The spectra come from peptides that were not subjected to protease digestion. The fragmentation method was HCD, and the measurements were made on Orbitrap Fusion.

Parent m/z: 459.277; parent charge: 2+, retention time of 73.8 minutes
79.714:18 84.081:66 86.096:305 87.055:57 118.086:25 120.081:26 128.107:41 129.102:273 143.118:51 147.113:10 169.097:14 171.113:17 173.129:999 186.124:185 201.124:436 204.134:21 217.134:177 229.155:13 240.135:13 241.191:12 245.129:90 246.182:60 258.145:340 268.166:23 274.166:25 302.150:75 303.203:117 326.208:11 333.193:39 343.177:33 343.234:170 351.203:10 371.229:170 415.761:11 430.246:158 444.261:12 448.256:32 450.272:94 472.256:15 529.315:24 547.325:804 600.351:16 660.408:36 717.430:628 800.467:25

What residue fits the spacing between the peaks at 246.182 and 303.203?
Gap 57.021: glycine (G), residue mass 57.021.

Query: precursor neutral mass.
The m/z less the proton mass (1.00728), all multiplied by 2, is 916.539 Da.

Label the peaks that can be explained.
ion	m/z
y1 +V	118.086
y2 +K	246.182
y3 +G	303.203
y4 +F	450.272
y5 +P	547.325
y5++	274.166
y6 +L	660.408
y7 +G	717.430
y8++ +L	415.761
b2 +SL	201.124
b3 +G	258.145
b4 +L	371.229
b8	800.467
y2-NH3	229.155
b3-H2O	240.135
a2	173.129
a4	343.234
internal LG-CO	143.118
internal LG	171.113
internal GK	186.124
internal PF-CO	217.134
internal PF	245.129
internal GLP	268.166
internal PFG	302.150
internal FGK	333.193
internal PFGK	430.246
immonium K-NH3	84.081
immonium L/I	86.096
immonium F	120.081

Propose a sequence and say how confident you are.
SLGLPFGKV
Confidence: 99%

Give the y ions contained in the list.
y1, y2, y3, y4, y5, y6, y7 and y8.

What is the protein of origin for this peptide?
Polypyrimidine tract-binding protein 3 (PTBP3, O95758), residues 77 to 85; number of other genes with the same peptide: 1.